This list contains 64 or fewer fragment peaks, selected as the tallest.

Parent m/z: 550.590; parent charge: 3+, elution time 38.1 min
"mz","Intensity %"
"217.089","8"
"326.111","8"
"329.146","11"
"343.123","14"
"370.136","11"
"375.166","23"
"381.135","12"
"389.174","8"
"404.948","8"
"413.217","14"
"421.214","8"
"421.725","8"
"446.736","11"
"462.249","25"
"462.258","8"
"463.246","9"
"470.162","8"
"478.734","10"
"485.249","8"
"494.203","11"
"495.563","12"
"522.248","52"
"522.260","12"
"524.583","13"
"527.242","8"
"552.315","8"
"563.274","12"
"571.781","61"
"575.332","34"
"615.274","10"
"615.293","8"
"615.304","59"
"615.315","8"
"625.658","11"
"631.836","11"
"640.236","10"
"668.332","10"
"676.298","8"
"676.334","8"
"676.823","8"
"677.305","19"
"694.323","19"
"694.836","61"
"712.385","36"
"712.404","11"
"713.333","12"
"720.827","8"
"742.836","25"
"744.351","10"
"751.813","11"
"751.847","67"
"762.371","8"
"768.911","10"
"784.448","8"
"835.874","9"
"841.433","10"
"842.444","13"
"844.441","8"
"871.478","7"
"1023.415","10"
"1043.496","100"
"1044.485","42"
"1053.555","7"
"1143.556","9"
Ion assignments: y3 462.249 | y4 575.332 | y5 712.385 | y6 841.433 | y6^2+ 421.214 | y7^2+ 478.734 | y8 1043.496 | y8^2+ 522.248 | y9^2+ 571.781 | y10^2+ 615.304 | y12^2+ 694.323 | y13^2+ 751.847 | y9-17^2+ 563.274 | y13-18^2+ 742.836 | b7-18 676.298
Call: FDGTSVSDEHLWTR, 0.99
Modifications: none; Theoretical neutral mass: 1648.7481 Da; Bond coverage: 10 of 13; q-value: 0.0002; Protein: aminomethyltransferase (NEF87_002430, A0ABY6HRW2); Position in protein: 32-45; Organism: Candidatus Lokiarchaeum; Neutral mass: 1648.748 Da

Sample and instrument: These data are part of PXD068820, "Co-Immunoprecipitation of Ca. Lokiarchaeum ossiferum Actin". The sample was obtained from Candidatus Lokiarchaeum ossiferum. Experimental condition: material: formaldehyde-crosslinked cell lysate; treatment: anti-Lokiactin antibody pull-down; extract: immunoprecipitation, on-bead digest. The digesting enzyme was trypsin. Instrument = timsTOF HT.